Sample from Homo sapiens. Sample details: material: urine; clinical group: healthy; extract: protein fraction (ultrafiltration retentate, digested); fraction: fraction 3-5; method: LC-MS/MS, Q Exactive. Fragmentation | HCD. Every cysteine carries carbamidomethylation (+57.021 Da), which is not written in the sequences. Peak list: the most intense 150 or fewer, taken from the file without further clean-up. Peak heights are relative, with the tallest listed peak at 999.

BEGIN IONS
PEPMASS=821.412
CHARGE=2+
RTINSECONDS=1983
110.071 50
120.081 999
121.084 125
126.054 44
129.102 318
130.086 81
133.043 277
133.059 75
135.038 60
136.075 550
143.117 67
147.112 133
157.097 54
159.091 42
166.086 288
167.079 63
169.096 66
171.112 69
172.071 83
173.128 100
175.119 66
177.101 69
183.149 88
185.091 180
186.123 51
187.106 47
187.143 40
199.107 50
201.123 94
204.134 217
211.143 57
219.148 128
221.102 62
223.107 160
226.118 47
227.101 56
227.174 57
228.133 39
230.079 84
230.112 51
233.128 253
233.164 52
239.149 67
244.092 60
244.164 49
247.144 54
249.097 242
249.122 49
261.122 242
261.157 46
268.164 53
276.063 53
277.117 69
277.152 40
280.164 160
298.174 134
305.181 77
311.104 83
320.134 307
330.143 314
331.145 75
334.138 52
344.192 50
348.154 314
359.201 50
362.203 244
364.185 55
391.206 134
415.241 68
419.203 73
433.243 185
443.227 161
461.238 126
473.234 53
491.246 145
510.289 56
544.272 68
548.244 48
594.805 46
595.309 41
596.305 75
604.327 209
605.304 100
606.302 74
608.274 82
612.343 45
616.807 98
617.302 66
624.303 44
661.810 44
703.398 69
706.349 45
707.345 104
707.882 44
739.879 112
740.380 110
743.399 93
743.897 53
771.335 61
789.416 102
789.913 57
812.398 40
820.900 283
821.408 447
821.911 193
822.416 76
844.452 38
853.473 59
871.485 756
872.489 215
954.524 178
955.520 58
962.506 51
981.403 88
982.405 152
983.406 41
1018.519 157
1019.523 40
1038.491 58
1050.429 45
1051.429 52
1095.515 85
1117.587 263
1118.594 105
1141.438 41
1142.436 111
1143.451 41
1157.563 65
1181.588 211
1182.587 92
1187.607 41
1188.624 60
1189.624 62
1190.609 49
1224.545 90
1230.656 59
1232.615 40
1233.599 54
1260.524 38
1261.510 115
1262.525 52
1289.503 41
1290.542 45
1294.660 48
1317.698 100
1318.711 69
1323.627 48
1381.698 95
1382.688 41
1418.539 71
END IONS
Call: YPSIYM(+15.99)PAVLEGTGK
Reliability: 0.99
Other contenders: none in contention
Molecular formula: C75H116N16O23S
Calculated monoisotopic mass: 1640.8120 Da
Cleavages seen: 13 of 14
Protein's organism: Homo sapiens
Observed mass: 1640.809 Da
Order not fixed by the main ion series: P7-A8
Matched peaks: 129.102 is y1-H2O, 130.086 is y1-NH3, 136.075 is Imm-Y, 147.112 is y1, 186.123 is y2-H2O, 187.106 is y2-NH3, 204.134 is y2, 233.128 is a2, 261.122 is b2, 268.164 is PAV internal, 280.164 is PSI-H2O internal, 298.174 is PSI internal, 305.181 is y3, 330.143 is b3-H2O, 331.145 is b3-H2O M+1, 344.192 is y4-H2O, 348.154 is b3, 362.203 is y4, 364.185 is SIY internal, 433.243 is a4, 443.227 is b4-H2O, 461.238 is b4, 473.234 is y5-H2O, 491.246 is y5, 510.289 is PAVLE internal, 596.305 is a5, 604.327 is y6, 608.274 is PSIYM(+15.99) internal, 624.303 is b5, 703.398 is y7, 707.882 is y14-CH4SO^2, 739.879 is y14^2, 740.380 is y14^2 M+1, 771.335 is b6, 789.416 is p-CH4SO^2, 789.913 is p-CH4SO^2 M+1, 812.398 is p-H2O^2, 821.408 is p^2, 821.911 is p^2 M+1, 822.416 is p^2 M+2, 853.473 is y9-H2O, 871.485 is y9, 872.489 is y9 M+1, 954.524 is y10-CH4SO, 955.520 is y10-CH4SO M+1, 1018.519 is y10, 1019.523 is y10 M+1, 1038.491 is b9, 1117.587 is y11-CH4SO, 1118.594 is y11-CH4SO M+1, 1181.588 is y11, 1182.587 is y11 M+1, 1294.660 is y12, 1317.698 is y13-CH4SO, 1318.711 is y13-CH4SO M+1, 1381.698 is y13